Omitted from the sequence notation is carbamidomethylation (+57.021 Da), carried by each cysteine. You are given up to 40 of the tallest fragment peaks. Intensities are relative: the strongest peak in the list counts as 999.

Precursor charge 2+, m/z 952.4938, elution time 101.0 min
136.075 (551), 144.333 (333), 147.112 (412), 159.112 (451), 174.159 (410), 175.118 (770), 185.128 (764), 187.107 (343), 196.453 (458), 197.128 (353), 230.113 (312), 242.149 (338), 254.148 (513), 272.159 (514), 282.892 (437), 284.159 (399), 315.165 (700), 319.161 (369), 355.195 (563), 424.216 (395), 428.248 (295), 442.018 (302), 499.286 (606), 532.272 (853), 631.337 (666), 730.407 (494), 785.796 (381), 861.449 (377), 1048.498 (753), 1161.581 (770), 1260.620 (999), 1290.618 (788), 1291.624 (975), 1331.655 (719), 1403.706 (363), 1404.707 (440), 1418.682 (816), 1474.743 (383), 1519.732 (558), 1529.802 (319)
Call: IASLTSAGNEVMVVNVGDK
ID confidence: 99%
Other possibilities: none
Modifications: none | Matched intensity: 38% | Bond coverage: 12 of 18 | Precursor neutral mass: 1902.973 Da | Order taken from the database: I1-A2, G8-V11, N15-V16, G17-D18
Fragment matches: y1 at 147.11, b2 at 185.13, b3-18 at 254.15, b3 at 272.16, y3 at 319.16, y5 at 532.27, y6 at 631.34, y7 at 730.41, y8 at 861.45, y12 at 1260.62, y13 at 1331.66, y14 at 1418.68, y15 at 1519.73

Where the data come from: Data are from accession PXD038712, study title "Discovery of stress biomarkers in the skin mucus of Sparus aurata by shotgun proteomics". Sample: Sparus aurata. Conditions of this sample: material: skin mucus; treatment: hypoxia. Digestion protease: trypsin. Analysis was carried out on Q Exactive.